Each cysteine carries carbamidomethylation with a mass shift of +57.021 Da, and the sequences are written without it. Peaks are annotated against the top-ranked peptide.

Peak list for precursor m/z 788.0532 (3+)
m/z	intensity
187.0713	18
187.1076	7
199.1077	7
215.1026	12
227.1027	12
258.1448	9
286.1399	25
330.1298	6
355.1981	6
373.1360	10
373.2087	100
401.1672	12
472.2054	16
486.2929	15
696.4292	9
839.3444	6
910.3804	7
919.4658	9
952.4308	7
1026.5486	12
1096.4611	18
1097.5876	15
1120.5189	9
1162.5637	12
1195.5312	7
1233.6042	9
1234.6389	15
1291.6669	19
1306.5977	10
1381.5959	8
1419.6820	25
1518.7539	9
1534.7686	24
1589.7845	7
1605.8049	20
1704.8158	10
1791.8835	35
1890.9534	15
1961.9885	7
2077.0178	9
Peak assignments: 373.2087 -> y3; 1791.8835 -> y16; 286.1399 -> b3; 1534.7686 -> y14; 1605.8049 -> y15; 1291.6669 -> y12; 187.0713 -> b2; 472.2054 -> b5; 1097.5876 -> y10; 1234.6389 -> y11; 486.2929 -> y4; 1890.9534 -> y17; 227.1027 -> int(PE); 401.1672 -> b4; 215.1026 -> int(DV); 1026.5486 -> y9; 2077.0178 -> y19; 258.1448 -> a3; 696.4292 -> y6; 1961.9885 -> y18; 199.1077 -> int(PE-CO); 187.1076 -> y3(2+); 355.1981 -> y3-H2O; 330.1298 -> int(DVD)
Best match: ADVDAVWAGWGHASENPLLPEK (confidence 0.99)
Molecular formula: C107H156N28O33
Calculated mass: 2361.1390 Da
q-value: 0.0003
Protein match: Acetyl-CoA carboxylase (ACC1, Q00955)
Taxon: Saccharomyces cerevisiae
Observed mass: 2361.138 Da
Residues whose order the peaks leave open: A1-D2, G9-W10, S14-N16, P17-L18, P20-K22

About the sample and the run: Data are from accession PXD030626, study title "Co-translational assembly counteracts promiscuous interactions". Organism: Saccharomyces cerevisiae. Conditions of this sample: material: affinity pull-down eluate. The sample was digested using trypsin. Data acquired on Orbitrap Fusion Lumos. These are deconvoluted peaks, so an ion of higher charge, the precursor included, can appear at its 1+ m/z.